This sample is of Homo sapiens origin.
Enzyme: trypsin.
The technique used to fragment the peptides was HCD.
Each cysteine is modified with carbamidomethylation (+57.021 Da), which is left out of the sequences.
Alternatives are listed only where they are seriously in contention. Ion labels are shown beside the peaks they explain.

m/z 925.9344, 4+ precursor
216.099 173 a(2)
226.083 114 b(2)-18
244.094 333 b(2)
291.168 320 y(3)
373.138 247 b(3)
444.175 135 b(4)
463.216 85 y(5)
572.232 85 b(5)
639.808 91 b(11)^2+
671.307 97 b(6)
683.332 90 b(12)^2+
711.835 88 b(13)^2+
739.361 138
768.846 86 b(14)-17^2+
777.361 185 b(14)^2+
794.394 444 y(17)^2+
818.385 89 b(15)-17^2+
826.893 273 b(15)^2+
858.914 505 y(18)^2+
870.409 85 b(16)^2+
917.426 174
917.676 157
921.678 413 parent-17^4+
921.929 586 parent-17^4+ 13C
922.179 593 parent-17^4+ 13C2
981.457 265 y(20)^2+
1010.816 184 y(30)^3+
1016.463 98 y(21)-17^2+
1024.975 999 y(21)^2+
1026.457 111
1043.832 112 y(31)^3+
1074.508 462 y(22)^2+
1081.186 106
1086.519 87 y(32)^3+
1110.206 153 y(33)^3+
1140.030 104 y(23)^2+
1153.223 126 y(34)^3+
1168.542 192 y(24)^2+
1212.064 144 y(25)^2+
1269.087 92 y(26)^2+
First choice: NEEAQVHDKLNSGMVSNMEGTAGGERPSVVNGDSGK (0.90)
Modifications: none; Chemical formula: C148H242N48O59S2; Monoisotopic mass: 3699.6853 Da; Share of listed intensity explained: 92%; Bond coverage: 16 of 35; Protein match: tRNA-splicing endonuclease subunit Sen2 (TSEN2, Q8NCE0); Location: 144-179